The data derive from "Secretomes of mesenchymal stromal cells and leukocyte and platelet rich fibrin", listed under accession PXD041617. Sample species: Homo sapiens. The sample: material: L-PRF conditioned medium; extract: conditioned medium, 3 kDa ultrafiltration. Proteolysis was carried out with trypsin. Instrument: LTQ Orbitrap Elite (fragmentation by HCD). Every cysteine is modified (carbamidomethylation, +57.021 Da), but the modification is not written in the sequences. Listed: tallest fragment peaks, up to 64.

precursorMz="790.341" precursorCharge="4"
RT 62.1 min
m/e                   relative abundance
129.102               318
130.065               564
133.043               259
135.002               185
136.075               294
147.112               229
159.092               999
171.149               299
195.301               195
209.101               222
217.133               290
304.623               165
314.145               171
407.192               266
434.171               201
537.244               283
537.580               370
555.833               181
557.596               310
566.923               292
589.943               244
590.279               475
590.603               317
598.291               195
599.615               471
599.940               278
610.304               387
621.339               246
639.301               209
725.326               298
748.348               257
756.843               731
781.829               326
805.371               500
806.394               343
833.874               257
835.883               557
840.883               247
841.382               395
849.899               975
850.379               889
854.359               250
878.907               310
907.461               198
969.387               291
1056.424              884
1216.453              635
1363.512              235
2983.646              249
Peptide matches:
1. VVERHQSACKDSDWPFCSDEDWNYK [99%]
PTMs: only the fixed ones
Elemental formula: C136H192N38O46S2
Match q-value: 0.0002
From protein: Fibrinogen alpha chain (FGA, P02671)
Residues whose order the peaks leave open: V1-H5, Q6-A8, C9-K10, D11-D13, W22-Y24
Fragment ions:
129.102 y1-18
133.043 imm. C(cam)
136.075 imm. Y
147.112 y1
159.092 imm. W
171.149 a2
407.192 y3-17
566.923 b14^3+
598.291 b10^2+
610.304 y4
621.339 b5
725.326 y5
756.843 b13^2+
840.883 b14-18^2+
841.382 b14-17^2+
849.899 b14^2+
854.359 y6
907.461 b8
969.387 y7
1056.424 y8
1216.453 y9
1363.512 y10